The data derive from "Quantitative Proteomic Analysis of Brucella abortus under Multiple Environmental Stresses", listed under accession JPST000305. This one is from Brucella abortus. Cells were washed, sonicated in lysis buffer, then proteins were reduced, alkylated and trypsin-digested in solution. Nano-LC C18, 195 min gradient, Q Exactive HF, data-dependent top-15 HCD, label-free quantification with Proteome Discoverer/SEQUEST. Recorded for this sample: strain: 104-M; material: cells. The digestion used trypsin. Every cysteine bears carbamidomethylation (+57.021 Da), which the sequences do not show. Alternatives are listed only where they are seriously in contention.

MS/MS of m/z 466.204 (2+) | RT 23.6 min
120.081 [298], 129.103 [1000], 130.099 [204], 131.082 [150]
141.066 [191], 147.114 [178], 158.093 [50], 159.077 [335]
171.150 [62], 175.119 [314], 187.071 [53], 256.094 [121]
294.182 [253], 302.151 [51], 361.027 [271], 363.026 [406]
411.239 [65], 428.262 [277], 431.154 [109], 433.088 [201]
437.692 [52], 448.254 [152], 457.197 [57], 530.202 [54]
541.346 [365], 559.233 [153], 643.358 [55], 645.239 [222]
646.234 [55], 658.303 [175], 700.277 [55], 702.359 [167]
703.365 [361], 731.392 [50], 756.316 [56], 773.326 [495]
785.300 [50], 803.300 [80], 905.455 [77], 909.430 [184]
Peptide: no peptide assigned
Measured neutral mass: 930.393 Da